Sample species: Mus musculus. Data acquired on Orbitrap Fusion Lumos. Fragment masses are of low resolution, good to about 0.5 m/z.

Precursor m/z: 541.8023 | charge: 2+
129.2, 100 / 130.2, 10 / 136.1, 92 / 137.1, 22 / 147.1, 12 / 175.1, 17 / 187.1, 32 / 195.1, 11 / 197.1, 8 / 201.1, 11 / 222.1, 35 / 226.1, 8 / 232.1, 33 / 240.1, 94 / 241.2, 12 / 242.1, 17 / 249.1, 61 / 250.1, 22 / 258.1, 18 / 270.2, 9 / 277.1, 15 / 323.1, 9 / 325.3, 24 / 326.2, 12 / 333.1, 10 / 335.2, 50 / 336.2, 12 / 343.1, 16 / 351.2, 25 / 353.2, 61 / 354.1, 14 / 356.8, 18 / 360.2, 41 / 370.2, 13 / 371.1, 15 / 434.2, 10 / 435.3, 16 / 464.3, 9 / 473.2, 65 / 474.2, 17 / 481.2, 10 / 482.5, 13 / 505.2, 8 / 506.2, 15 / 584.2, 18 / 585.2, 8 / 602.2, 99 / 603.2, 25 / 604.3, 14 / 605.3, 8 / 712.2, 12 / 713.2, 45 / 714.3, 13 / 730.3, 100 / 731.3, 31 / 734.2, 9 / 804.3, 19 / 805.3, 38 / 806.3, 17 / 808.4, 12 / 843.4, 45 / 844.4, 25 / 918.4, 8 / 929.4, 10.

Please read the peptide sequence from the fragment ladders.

Precursor m/z = 541.8023, charge = 2+, neutral mass = 1081.590 Da.

Starting from water plus a proton (19.018), the y series reads from the C-terminus:
y1 175.1: +156.1 = R
y2 232.1: +57.0 = G
y3 360.2: +128.1 = K/Q
y4 473.2: +113.0 = L/I
y5 602.2: +129.0 = E
y6 730.3: +128.1 = K/Q
y7 843.4: +113.1 = L/I
Beyond the last y ion, up to the whole peptide (MH+): 239.2 = an unresolved gap

We read the b series from the N-terminus, starting from a proton (1.007):
b ion 240.1: +239.1 = an unresolved gap
b ion 353.2: +113.1 = L/I
b ion 481.2: +128.0 = K/Q

These singly charged ions give only part of the sequence: [gap 239.1]L(K/Q)EL(K/Q)GR. Mass does not tell L from I, so L stands for either.

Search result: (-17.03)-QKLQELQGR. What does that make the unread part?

Gap 239.1 -> (-17.03)-QK (239.127)
Calculated mass 1081.588 Da; observed 1081.590 Da.

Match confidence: firm, 99%
Fragment ions: y1 175.1, b2-H2O 222.1, y2 232.1, b2 240.1, b3-H2O 335.2, y3-NH3 343.1, b3 353.2, b3 13C 354.1, y3 360.2, b4-NH3 464.3, y4 473.2, y4 13C 474.2, b4 481.2, y5-H2O 584.2, y5-H2O 13C 585.2, y5 602.2, y5 13C 603.2, y6 730.3, y6 13C 731.3, y7 843.4, y7 13C 844.4